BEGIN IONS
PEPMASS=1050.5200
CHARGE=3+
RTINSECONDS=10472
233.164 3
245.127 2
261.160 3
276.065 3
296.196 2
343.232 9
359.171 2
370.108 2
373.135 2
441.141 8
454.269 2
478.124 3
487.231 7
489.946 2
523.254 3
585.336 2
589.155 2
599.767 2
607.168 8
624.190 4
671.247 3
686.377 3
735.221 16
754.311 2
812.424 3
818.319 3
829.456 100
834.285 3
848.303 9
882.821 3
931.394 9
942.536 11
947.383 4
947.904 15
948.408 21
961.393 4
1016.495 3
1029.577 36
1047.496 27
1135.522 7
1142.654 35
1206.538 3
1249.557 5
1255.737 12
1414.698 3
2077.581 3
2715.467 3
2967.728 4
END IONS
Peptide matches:
#1 FLEGNC(+57.02)NLVSDC(+57.02)DEQLIISLPFNQPVK - 90%
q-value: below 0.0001 | Residues whose order the peaks leave open: F1-L2, E3-L8, S10-D11, C12-L16, P21-F22, N23-Q24, P25-K27
Assignments: 233.164 a2, 245.127 PF internal, 261.160 b2, 276.065 DC(+57.02) internal, 343.232 y3, 359.171 PFN internal, 373.135 DEQ internal, 454.269 y4-NH3, 478.124 SDC(+57.02)D internal, 487.231 C(+57.02)NLV internal, 585.336 y5, 812.424 y7-NH3, 818.319 b7-NH3, 829.456 y7, 931.394 b8-NH3, 942.536 y8, 948.408 b8, 1029.577 y9, 1047.496 b9, 1142.654 y10, 1249.557 b11, 1255.737 y11

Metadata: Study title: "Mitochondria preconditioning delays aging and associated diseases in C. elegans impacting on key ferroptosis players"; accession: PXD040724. Sample from Caenorhabditis elegans. The sample: material: whole worms; extract: tryptic digest of worm lysate. Protease: trypsin. Acquisition was done on Q Exactive.